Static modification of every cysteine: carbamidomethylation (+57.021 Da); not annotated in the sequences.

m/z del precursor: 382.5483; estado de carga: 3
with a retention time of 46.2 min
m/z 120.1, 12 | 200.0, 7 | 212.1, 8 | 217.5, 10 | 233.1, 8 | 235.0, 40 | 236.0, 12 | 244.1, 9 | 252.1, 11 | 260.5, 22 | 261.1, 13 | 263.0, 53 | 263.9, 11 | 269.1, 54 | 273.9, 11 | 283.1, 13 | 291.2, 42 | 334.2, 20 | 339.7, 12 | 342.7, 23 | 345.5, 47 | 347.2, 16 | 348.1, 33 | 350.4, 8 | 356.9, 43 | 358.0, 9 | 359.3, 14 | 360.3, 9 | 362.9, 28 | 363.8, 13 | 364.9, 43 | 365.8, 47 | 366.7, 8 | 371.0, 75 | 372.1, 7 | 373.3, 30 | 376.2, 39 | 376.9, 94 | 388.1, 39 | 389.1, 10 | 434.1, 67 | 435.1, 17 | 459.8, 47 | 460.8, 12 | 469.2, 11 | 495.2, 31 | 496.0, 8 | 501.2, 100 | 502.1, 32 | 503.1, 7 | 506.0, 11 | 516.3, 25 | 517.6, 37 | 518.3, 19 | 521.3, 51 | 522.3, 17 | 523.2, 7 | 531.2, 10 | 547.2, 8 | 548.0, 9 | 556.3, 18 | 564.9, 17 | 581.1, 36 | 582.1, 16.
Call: NLHSIFSSLK (99%)
Calculated monoisotopic mass: 1144.6241 Da
Intensity explained: 24%
Observed mass: 1144.623 Da
Residues whose order the peaks leave open: S4-I5, S8-K10
Fragment annotation:
y3+	347.2
y4+	434.1
y5+	581.1
y5++	291.2
y8++	459.8
y9++	516.3
b3+	364.9
b5++	283.1
b6++	356.9
b5-H2O+	547.2
a2+	200.0
imm. F	120.1
y4+ iso1	435.1
y5+ iso1	582.1

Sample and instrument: Digestion of the proteins employed trypsin. Method used for fragmentation: CID. Expect fragment mass errors of up to 0.5 m/z.